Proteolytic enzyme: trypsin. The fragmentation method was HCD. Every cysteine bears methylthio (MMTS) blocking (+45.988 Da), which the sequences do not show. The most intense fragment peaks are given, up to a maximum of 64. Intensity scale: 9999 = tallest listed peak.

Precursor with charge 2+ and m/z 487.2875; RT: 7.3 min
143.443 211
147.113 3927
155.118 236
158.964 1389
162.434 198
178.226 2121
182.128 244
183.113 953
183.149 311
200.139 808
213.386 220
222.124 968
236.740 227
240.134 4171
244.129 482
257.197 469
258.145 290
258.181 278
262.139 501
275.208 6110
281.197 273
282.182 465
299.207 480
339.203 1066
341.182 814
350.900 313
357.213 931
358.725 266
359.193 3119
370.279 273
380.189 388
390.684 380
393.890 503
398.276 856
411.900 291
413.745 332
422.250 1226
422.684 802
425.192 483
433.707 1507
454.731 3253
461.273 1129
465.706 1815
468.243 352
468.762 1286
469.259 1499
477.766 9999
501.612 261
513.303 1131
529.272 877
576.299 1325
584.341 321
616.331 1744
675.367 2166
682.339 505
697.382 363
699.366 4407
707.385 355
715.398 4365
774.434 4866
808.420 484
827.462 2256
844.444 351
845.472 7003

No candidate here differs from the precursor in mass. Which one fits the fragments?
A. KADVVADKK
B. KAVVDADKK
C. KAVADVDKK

Answer: B, KAVVDADKK.

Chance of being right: 99%
Peaks accounted for:
* 147.113 = y1
* 182.128 = b2-H2O
* 183.113 = b2-NH3
* 200.139 = b2
* 244.129 = int. DK
* 257.197 = y2-H2O
* 258.181 = y2-NH3
* 275.208 = y2
* 281.197 = b3-H2O
* 282.182 = b3-NH3
* 299.207 = b3
* 341.182 = b7-H2O²⁺
* 370.279 = a4
* 398.276 = b4
* 461.273 = y4
* 513.303 = b5
* 576.299 = y5
* 584.341 = b6
* 675.367 = y6
* 682.339 = b7-NH3
* 699.366 = b7
* 774.434 = y7
* 827.462 = b8
* 845.472 = y8
Probably mixed in: EKVEKPDK [z=2] - b2 258.145, y2 262.139, b3 357.213, y3 359.193, y5 616.331, y6 715.398